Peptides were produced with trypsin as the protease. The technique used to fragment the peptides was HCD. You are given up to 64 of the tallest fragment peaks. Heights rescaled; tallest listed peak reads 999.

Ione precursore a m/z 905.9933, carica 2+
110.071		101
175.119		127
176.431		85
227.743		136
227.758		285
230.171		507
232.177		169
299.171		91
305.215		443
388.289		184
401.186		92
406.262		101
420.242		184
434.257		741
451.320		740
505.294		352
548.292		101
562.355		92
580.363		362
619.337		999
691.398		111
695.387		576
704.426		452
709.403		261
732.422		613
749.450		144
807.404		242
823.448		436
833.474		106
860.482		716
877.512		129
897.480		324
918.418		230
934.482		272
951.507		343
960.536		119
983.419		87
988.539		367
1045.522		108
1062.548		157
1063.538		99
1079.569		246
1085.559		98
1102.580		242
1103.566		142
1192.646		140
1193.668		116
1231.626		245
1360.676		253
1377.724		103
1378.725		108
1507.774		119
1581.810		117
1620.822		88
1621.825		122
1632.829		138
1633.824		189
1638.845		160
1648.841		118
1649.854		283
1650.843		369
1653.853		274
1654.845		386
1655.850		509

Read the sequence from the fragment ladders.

Precursor m/z 905.9933, charge 2+, neutral mass 1809.972 Da.

Stepping through the y ions from the C-terminus, beginning from water plus a proton (19.018):
y1 451.320: +432.302 = K(+304.21)
y2 580.363: +129.043 = E
y3 709.403: +129.040 = E
y4 823.448: +114.045 = N
y5 951.507: +128.059 = Q
y6 1079.569: +128.062 = Q
y7 1192.646: +113.077 = L/I
y9 1377.724: +185.078 = tentatively A + N, or G + Q, order unknown
Remainder from the last y ion to MH+: 433.26 = E with the terminal +304.21

b ladder, starting at 1.007 for a proton, read from the N-terminus:
b1 434.257: +433.250 = E with the terminal +304.21
b2 505.294: +71.037 = A
b3 619.337: +114.043 = N
b4 732.422: +113.085 = L/I
b5 860.482: +128.060 = Q
b6 988.539: +128.057 = Q
b7 1102.580: +114.041 = N
b8 1231.626: +129.046 = E
b9 1360.676: +129.050 = E
Gap from the last b ion to MH+ - H2O: 432.29 = K(+304.21)

The peptide comes out as (tmtpro)-EANLQQNEEK(tmtpro), calculated mass 1809.972 Da. The mass differences alone cannot distinguish L from I.

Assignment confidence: near certain
Matched peaks: 299.171 -> internal ANL, 305.215 -> intact tag, 406.262 -> a1+, 434.257 -> b1+, 451.320 -> y1+, 505.294 -> b2+, 562.355 -> y2-H2O+, 580.363 -> y2+, 619.337 -> b3+, 691.398 -> y3-H2O+, 704.426 -> a4+, 709.403 -> y3+, 732.422 -> b4+, 823.448 -> y4+, 860.482 -> b5+, 897.480 -> precursor-NH3++, 934.482 -> y5-NH3+, 951.507 -> y5+, 988.539 -> b6+, 1062.548 -> y6-NH3+, 1079.569 -> y6+, 1085.559 -> b7-NH3+, 1102.580 -> b7+, 1192.646 -> y7+, 1231.626 -> b8+, 1360.676 -> b9+, 1377.724 -> y9+, 1378.725 -> y9+ isotope